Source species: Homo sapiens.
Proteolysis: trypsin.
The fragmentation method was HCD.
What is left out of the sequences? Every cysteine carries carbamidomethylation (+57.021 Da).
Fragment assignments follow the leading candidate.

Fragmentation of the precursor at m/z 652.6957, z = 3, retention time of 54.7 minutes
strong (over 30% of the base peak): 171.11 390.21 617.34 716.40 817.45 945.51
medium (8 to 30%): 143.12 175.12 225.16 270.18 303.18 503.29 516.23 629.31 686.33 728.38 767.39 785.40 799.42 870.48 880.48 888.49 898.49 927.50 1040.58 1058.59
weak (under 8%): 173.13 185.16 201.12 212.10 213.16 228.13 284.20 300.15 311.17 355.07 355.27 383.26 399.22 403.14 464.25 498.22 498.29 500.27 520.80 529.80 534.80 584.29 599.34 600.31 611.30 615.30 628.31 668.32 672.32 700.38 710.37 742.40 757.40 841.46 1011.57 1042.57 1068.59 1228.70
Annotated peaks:
- y1 +R, 175.12
- y2 +Q, 303.18
- y3 +S, 390.21
- y4 +L, 503.29
- y5 +N, 617.34
- y6 +V, 716.40
- y7 +T, 817.45
- y8 +A, 888.49
- y9 +G, 945.51
- y10 +L, 1058.59
- y10^2, 529.80
- y12 +GL, 1228.70
- b2 +VA, 171.11
- b3 +V, 270.18
- b4 +I, 383.26
- b5 +D, 498.29
- b6 +T, 599.34
- b7 +E, 728.38
- b8 +G, 785.40
- b9 +L, 898.49
- b10 +L, 1011.57
- b11 +G, 1068.59
- y5-NH3, 600.31
- y8-H2O, 870.48
- y9-H2O, 927.50
- y9-H2O^2, 464.25
- y10-H2O, 1040.58
- y10-H2O^2, 520.80
- b7-H2O, 710.37
- b8-H2O, 767.39
- b9-H2O, 880.48
- a2, 143.12
- a4, 355.27
- internal TV-CO, 173.13
- internal VI-CO, 185.16
- internal TV, 201.12
- internal VI, 213.16
- internal NL, 228.13
- internal AVI, 284.20
- internal EGL, 300.15
- internal AVID, 399.22
- internal DTEG, 403.14
First choice: VAVIDTEGLLGATVNLSQR
ID confidence: confident
Modifications: none; Formula: C84H146N24O29; Calculated mass: 1955.0688 Da; Error: -1.8 ppm; Neutral mass: 1955.065 Da